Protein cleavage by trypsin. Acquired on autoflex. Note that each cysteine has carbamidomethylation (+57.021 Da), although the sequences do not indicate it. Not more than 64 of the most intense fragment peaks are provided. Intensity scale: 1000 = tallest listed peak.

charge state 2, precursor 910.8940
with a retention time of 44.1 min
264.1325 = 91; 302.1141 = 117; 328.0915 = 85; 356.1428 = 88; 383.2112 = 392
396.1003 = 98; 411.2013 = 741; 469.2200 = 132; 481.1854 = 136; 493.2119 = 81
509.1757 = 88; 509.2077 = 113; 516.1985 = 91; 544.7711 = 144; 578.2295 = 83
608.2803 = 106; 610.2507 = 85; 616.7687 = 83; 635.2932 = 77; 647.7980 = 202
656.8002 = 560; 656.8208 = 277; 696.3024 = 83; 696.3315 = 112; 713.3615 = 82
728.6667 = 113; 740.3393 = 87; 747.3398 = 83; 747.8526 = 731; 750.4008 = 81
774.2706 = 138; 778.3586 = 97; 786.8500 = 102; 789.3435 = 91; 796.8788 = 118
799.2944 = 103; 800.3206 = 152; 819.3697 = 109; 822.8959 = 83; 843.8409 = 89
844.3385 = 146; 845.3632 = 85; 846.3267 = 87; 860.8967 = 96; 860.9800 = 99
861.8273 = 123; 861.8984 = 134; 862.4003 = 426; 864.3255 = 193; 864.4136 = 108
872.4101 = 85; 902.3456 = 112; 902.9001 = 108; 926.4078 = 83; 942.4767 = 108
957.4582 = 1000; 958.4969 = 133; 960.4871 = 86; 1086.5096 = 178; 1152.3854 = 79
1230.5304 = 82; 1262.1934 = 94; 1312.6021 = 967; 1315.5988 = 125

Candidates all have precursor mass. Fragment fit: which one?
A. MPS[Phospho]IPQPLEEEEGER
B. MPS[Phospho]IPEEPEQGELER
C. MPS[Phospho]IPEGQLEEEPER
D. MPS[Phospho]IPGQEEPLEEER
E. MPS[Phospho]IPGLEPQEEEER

B, which is MPS[Phospho]IPEEPEQGELER. b and y ions with a match: 6 for A, 9 for B, 7 for C, 6 for D and 6 for E.

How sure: 99%
Assigned peaks: 957.4582 = y8, 1086.5096 = y9, 608.2803 = y10++, 1312.6021 = y11, 656.8002 = y11++, 845.3632 = y14++, 396.1003 = b3, 509.1757 = b4, 864.3255 = b7, 713.3615 = y6-H2O, 647.7980 = y11-H2O++, 747.8526 = y13-H3PO4++, 411.2013 = b4-H3PO4, 846.3267 = b7-H2O, 481.1854 = a4, 861.8984 = precursor-H3PO4++, 356.1428 = internal PEE